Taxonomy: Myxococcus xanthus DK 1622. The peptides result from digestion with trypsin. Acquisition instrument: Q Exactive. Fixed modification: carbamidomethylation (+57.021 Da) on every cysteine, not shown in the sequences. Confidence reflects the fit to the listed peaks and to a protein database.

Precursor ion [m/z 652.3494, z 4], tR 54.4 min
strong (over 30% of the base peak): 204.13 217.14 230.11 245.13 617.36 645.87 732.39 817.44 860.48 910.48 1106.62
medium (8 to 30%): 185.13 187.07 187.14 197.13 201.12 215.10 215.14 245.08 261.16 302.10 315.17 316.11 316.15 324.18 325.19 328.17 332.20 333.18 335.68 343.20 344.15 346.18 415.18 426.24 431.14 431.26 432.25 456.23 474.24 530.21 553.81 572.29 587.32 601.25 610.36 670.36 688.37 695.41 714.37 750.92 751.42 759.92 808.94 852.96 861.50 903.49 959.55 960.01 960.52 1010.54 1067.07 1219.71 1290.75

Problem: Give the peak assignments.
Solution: y2+ 204.13, y3+ 333.18, y4+ 432.25, y6+ 617.36, y7+ 732.39, y8+ 860.48, y9+ 959.55, y10+ 1106.62, y10++ 553.81, y11+ 1219.71, y11++ 610.36, y12+ 1290.75, y12++ 645.87, y13++ 695.41, y14++ 759.92, y15++ 817.44, y16++ 852.96, y17++ 910.48, y18++ 960.01, y19++ 1010.54, y20++ 1067.07, b2+ 245.13, b3+ 346.18, b4+ 474.24, b5+ 587.32, b6+ 688.37, y3-H2O+ 315.17, y3-NH3+ 316.15, y14-H2O++ 750.92, y14-NH3++ 751.42, y15-NH3++ 808.94, b3-H2O+ 328.17, b4-H2O+ 456.23, b6-H2O+ 670.36, a2+ 217.14, int AL 185.13, int DA 187.07, int LT-CO 187.14, int LT-H2O 197.13, int TV 201.12, int VD 215.10, int LT 215.14, int TQ 230.11, int DE 245.08, int LF 261.16, int DAD 302.10, int ADE 316.11, int LTQ-H2O 325.19, int ALF 332.20, int LTQ 343.20, int DEV 344.15, int ADEV 415.18, int DADE 431.14, int VALF 431.26, y18++ 13C 960.52

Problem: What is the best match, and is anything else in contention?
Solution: {"MLTQLTVDADEVALFVKDGKVEGK": "near certain, 99%"}

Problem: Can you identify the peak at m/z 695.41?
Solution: m/z: 695.41 | Ion: y13++ | Description: the last 13 residues (VALFVKDGKVEGK), charge 2+

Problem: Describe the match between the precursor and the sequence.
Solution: Theoretical m/z 652.3491; mass error +0.5 ppm.

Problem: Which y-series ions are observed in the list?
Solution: y2, y3, y4, y6, y7, y8, y9, y10, y11, y12, y13, y14, y15, y16, y17, y18, y19 and y20.